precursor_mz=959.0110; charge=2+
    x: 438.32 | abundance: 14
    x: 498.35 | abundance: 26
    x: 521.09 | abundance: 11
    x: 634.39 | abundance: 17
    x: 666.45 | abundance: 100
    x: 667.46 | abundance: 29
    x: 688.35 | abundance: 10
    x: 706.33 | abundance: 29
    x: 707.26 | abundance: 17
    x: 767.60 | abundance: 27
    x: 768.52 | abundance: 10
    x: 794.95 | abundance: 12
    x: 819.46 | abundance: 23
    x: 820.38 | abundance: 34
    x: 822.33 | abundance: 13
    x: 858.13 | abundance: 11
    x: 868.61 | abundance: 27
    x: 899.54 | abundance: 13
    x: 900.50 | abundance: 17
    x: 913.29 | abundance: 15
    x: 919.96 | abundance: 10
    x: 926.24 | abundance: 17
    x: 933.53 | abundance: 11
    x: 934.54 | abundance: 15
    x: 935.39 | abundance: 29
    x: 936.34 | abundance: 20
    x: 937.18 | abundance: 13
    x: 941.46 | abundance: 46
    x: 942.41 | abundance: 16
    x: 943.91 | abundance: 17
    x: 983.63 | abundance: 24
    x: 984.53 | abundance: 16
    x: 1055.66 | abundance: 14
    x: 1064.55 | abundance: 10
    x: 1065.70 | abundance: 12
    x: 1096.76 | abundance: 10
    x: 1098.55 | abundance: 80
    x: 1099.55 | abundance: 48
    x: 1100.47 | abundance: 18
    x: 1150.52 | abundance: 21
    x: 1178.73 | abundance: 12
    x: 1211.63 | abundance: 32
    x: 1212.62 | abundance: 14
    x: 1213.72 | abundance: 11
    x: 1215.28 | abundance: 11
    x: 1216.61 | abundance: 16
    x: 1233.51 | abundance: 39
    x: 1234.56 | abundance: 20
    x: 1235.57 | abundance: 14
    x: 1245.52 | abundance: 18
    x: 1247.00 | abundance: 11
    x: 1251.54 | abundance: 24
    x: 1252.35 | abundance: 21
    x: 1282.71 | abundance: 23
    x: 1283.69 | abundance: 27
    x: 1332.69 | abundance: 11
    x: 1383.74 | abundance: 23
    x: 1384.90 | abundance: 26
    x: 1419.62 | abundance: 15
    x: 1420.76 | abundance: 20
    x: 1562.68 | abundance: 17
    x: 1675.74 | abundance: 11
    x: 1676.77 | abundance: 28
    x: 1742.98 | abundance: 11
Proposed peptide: IAYWTAIDDTTPAPLLR (0.99)
PTMs: none | Error: +1.6 ppm | Share of listed intensity explained: 53% | Bonds covered: 10 of 16 | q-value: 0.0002 | Measured neutral mass: 1916.007 Da | Order not fixed by the main ion series: I1-W4, P12-A13, P14-L16
Explained peaks: 666.45 [y6], 1098.55 [y10], 1099.55 [y10 isotope], 1233.51 [b11-H2O], 1211.63 [y11], 667.46 [y6 isotope], 706.33 [b6], 868.61 [y8], 767.60 [y7], 498.35 [y4], 983.63 [y9], 1251.54 [b11], 1282.71 [y12], 1383.74 [y13], 819.46 [b7], 1150.52 [b10], 1252.35 [b11 isotope], 1234.56 [b11-H2O isotope], 707.26 [b6 isotope], 984.53 [y9 isotope], 934.54 [b8], 1419.62 [b13], 1212.62 [y11 isotope], 1742.98 [b16], 768.52 [y7 isotope], 688.35 [b6-H2O]

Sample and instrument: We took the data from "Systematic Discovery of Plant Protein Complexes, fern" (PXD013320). The specimen is from Ceratopteris richardii. Native protein complexes of fern (Ceratopteris richardii) frond extract were separated by size exclusion chromatography to profile co-fractionating proteins. Runs are consecutive fractions of a single separation, with no treatment comparison. Recorded for this sample: run type: fraction series; material: frond extract; extract: native extract, size exclusion chromatography. Protein cleavage by trypsin. Run on Orbitrap Fusion. Fragment tolerance: 0.5 m/z.